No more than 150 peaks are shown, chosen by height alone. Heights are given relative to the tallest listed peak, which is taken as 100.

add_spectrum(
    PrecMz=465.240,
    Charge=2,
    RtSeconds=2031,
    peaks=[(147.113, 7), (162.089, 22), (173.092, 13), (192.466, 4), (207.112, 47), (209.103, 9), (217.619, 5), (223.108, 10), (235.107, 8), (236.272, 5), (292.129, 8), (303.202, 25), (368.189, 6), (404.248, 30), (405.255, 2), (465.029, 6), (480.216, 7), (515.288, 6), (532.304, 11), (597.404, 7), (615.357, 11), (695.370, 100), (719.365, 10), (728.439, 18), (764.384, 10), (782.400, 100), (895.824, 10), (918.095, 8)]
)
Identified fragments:
* 147.11 = y1
* 207.11 = a2
* 235.11 = b2
* 292.13 = int. YQ
* 303.20 = y3
* 404.25 = y4
* 405.26 = y4+i
* 532.30 = y5
* 695.37 = y6
* 764.38 = y7-H2O
* 782.40 = y7
Interpretation: FSYQTGVK [confident, 99%]
Explained intensity: 69%
Neutral mass: 928.465 Da
Residues whose order the peaks leave open: G6-V7

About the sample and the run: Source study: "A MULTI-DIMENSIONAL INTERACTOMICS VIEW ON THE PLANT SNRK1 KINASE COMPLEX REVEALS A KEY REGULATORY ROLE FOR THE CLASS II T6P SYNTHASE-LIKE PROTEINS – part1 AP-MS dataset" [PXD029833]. Material from Arabidopsis thaliana was analysed. The peptides result from digestion with trypsin.